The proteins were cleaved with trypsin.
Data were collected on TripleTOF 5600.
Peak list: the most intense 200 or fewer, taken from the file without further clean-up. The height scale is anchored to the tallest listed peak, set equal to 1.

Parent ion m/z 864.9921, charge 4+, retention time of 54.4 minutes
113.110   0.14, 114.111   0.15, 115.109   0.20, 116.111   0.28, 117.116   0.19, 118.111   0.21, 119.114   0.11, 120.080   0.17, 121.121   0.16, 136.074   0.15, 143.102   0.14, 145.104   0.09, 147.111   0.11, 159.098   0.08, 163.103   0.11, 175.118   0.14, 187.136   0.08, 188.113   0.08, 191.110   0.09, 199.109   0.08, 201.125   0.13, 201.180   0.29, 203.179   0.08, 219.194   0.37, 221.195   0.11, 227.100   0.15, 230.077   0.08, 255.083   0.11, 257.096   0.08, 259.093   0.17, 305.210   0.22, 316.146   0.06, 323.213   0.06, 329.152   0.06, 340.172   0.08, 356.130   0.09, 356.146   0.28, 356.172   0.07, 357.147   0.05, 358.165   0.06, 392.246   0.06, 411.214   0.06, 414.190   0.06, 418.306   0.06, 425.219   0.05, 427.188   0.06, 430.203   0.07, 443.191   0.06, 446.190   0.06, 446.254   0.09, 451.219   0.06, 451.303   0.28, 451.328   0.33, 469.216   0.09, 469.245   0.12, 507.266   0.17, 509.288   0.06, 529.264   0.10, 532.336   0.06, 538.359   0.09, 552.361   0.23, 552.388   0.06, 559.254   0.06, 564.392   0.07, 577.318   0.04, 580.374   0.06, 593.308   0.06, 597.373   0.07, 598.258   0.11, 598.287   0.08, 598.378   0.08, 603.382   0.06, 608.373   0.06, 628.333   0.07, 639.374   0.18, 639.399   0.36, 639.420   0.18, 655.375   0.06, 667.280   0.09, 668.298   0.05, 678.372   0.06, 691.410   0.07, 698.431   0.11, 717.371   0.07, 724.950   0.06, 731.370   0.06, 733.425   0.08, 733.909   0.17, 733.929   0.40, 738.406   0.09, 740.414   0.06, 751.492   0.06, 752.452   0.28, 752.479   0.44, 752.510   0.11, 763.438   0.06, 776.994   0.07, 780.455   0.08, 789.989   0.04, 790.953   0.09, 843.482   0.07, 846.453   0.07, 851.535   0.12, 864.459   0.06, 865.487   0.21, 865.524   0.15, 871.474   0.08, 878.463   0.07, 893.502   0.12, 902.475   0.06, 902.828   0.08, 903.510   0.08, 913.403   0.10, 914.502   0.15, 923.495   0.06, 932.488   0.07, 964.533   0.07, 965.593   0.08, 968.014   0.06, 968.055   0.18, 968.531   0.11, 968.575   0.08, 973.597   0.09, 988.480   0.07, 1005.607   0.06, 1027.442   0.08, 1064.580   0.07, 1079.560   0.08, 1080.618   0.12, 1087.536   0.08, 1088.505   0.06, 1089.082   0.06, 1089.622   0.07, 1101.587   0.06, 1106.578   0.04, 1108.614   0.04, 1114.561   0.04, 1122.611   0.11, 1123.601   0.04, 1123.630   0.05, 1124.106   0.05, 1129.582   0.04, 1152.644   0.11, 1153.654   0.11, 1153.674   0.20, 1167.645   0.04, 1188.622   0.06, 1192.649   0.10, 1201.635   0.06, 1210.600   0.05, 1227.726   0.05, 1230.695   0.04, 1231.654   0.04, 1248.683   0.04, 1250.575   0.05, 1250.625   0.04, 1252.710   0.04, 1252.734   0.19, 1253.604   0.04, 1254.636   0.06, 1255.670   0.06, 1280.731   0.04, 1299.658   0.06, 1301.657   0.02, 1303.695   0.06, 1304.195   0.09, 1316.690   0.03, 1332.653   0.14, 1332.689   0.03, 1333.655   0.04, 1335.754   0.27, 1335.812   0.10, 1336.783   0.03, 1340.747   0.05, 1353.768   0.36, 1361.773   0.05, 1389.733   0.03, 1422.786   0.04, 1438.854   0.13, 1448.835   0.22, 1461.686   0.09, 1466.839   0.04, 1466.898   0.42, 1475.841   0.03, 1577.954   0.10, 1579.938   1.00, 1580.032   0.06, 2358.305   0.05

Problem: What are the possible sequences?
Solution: (itraq8)-SDK(itraq8)VDVTLLPEELESLDNVLSTK(itraq8) (almost certain)

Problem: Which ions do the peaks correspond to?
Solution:
1579.938: b9
752.479: y4
733.929: b8++
1353.768: b7
639.399: y3
356.146: internal-PEE
116.111: reporter
1335.754: b7-H2O
552.361: y2
1448.835: b8-H2O
305.210: whole tag
118.111: reporter
115.109: reporter
1153.674: b5
1252.734: b6
117.116: reporter
968.055: b12++
507.266: b2
121.121: reporter
114.111: reporter
113.110: reporter
851.535: y5
1080.618: y7
119.114: reporter
1152.644: y18++
1304.195: b18++ 13C
965.593: y6
903.510: b11++
1303.695: b18++
392.246: b1
1201.635: y19-NH3++
1123.630: b15-H2O++
357.147: internal-PEE 13C
1280.731: y9
1466.839: b8
1475.841: y21++

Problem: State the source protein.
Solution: PSP proline-rich domain-containing protein (Ahy_B10g101019, A0A444WYE0), residues 481 to 503.